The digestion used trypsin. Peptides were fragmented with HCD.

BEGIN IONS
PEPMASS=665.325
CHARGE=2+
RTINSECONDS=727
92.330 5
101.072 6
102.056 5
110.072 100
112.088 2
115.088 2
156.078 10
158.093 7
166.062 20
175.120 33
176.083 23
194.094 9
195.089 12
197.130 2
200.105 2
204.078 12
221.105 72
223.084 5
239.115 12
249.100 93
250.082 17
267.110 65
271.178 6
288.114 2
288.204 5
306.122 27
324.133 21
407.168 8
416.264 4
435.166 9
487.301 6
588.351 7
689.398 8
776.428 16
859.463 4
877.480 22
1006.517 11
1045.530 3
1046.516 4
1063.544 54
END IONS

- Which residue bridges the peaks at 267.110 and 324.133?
  With a residue mass of 57.021, glycine (G) matches the gap of 57.023.

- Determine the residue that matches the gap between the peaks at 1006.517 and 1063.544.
  Delta = 57.027; match: glycine (G) (residue mass 57.021).

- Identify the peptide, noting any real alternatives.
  {"EHGETSTTAQIR": "99%"}

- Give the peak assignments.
    101.072 immonium Q
  102.056 a1
  110.072 immonium H
  112.088 immonium R-NH3
  158.093 y1-NH3
  175.120 y1
  195.089 internal HG
  200.105 internal AQ
  239.115 a2
  249.100 b2-H2O
  267.110 b2
  271.178 y2-NH3
  288.204 y2
  306.122 b3-H2O
  324.133 b3
  416.264 y3
  435.166 b4-H2O
  487.301 y4
  588.351 y5
  689.398 y6
  776.428 y7
  859.463 y8-H2O
  877.480 y8
  1006.517 y9
  1045.530 y10-H2O
  1046.516 y10-NH3
  1063.544 y10

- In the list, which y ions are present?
  y1, y2, y3, y4, y5, y6, y7, y8, y9 and y10.

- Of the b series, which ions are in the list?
  b2 and b3.